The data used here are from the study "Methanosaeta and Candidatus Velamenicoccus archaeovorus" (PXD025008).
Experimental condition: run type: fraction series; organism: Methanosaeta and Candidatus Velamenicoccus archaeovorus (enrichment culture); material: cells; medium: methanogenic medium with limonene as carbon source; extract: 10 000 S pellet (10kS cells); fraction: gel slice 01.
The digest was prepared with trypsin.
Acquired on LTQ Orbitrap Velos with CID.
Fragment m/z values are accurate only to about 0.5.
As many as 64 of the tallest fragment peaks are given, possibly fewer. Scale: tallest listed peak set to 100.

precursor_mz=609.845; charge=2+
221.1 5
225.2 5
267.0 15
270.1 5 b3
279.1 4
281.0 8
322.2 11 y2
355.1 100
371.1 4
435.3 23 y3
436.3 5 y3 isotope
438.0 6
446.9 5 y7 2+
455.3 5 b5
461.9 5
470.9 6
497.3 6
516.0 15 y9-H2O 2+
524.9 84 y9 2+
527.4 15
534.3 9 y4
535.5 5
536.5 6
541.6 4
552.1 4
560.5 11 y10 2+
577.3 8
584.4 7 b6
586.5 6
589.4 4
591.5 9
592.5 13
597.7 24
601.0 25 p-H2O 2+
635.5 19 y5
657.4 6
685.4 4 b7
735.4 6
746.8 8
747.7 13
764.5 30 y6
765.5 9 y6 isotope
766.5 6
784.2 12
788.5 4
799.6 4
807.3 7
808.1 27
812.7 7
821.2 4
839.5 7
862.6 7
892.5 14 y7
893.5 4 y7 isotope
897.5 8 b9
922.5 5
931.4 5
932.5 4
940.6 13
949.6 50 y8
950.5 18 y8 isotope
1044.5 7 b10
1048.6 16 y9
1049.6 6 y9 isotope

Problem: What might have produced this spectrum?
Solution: VAVGQETVLFR (very high)

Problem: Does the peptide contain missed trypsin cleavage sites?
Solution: None present.

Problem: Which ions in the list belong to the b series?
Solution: b3, b5, b6, b7, b9 and b10.